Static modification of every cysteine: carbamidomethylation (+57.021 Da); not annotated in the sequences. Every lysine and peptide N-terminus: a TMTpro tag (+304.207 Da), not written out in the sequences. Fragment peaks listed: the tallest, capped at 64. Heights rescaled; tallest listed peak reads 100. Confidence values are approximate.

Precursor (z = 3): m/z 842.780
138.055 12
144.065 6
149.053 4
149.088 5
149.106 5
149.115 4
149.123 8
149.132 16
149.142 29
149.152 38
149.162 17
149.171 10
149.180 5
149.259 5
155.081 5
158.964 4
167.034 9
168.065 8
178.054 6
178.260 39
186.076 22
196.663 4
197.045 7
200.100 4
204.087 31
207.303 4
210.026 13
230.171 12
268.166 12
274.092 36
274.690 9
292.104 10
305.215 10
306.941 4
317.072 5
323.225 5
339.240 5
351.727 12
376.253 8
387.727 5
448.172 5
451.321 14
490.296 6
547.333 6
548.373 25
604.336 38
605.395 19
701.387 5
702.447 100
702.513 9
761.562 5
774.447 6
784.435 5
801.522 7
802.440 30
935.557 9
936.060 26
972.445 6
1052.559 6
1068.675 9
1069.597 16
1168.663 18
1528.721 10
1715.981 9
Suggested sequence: ANNPT(+656.23)PGLVPGPK (prob. 0.90)
Modified residues: O-linked sugar of composition HexNAc1Hex1NeuAc1 on T5
Chemical formula: C97[13C]14H182N20[15N]4O41
Explained intensity: 58%
From protein: Ecto-ADP-ribosyltransferase 3 (Art3, Q8R2G4)
Position in protein: 327-339
Taxon: Mus musculus
Observed mass: 2525.318 Da
Order taken from the database: P6-L8
Annotated peaks: y1 = 451.321 | y2 = 548.373 | y2^2 = 274.690 | y3 = 605.395 | y4 = 702.447 | y4^2 = 351.727 | y5 = 801.522 | y8 = 1068.675 | b1 = 376.253 | b2 = 490.296 | b3 = 604.336 | b4 = 701.387 | b5 = 802.440 | b8 = 1069.597 | b9 = 1168.663 | b5-H2O = 784.435 | a5 = 774.447 | oxonium HexNAc fragment = 138.055 | oxonium HexNAc fragment = 144.065 | oxonium HexNAc-2H2O = 168.065 | oxonium HexNAc-H2O = 186.076 | oxonium HexNAc = 204.087 | oxonium NeuAc-H2O = 274.092 | oxonium NeuAc = 292.104 | Y0^2 = 935.557 | PG internal = 155.081 | PGL internal = 268.166 | tag ion = 305.215

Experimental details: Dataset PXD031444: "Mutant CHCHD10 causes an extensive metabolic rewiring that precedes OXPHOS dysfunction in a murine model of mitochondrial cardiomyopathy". Sampled organism(s): Mus musculus. Conditions of this sample: material: heart. Protease used: trypsin. Instrument and fragmentation method: Orbitrap Fusion Lumos, HCD.